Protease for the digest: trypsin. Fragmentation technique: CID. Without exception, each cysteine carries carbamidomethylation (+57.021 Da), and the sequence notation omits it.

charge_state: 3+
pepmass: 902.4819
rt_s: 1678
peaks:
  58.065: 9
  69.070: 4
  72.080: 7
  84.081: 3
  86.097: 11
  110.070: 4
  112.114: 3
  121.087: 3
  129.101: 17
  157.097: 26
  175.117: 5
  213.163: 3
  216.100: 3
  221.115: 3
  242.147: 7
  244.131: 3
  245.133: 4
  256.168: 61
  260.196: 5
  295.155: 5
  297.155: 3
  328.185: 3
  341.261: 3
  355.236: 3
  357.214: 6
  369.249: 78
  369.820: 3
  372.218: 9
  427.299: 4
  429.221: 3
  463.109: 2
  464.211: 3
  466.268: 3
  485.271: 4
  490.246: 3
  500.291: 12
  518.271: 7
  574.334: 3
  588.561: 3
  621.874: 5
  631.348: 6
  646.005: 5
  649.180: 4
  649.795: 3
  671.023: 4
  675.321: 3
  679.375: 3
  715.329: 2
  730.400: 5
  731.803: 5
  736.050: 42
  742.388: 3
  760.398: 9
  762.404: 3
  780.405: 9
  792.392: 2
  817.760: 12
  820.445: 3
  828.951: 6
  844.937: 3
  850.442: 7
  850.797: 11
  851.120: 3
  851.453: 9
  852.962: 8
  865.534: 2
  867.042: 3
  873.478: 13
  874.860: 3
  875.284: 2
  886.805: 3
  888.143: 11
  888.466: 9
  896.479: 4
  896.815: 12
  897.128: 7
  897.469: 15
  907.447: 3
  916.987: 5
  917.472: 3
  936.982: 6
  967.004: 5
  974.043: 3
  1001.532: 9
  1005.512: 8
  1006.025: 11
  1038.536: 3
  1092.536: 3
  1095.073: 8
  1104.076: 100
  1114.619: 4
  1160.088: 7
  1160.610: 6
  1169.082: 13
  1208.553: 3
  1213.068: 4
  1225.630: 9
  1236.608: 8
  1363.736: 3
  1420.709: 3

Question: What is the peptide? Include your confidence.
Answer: [+43.0058]-IVLMPVHTDADIDKIQLEIQAGSR (prob. 90%)

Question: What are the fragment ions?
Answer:
- 72.080: imm(V)
- 84.081: imm(K-17)
- 86.097: imm(L/I)
- 110.070: imm(H)
- 129.101: a1
- 157.097: b1
- 175.117: y1
- 216.100: int AGS
- 244.131: int DK
- 245.133: int LM
- 256.168: b2
- 341.261: a3
- 355.236: int IQL
- 357.214: int IDK
- 369.249: b3
- 485.271: int DKIQ
- 500.291: b4
- 518.271: y5
- 621.874: y11^2
- 631.348: y6
- 679.375: y12^2
- 742.388: y7-18
- 760.398: y7
- 820.445: y15-17^2
- 828.951: y15^2
- 852.962: b15^2
- 873.478: y8
- 896.479: precursor-18^3
- 896.815: precursor-17^3
- 916.987: b16^2
- 936.982: y17^2
- 1001.532: y9
- 1005.512: y18^2
- 1095.073: y20-17^2
- 1114.619: y10
- 1160.088: y21-18^2
- 1169.082: y21^2
- 1225.630: y22^2

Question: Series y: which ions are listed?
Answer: y1, y5, y6, y7, y8, y9, y10, y11, y12, y15, y17, y18, y21 and y22.

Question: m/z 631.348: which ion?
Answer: It is y6 at m/z 631.348: the last 6 residues (IQAGSR), charge 1+.

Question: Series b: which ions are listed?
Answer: b1, b2, b3, b4, b15 and b16.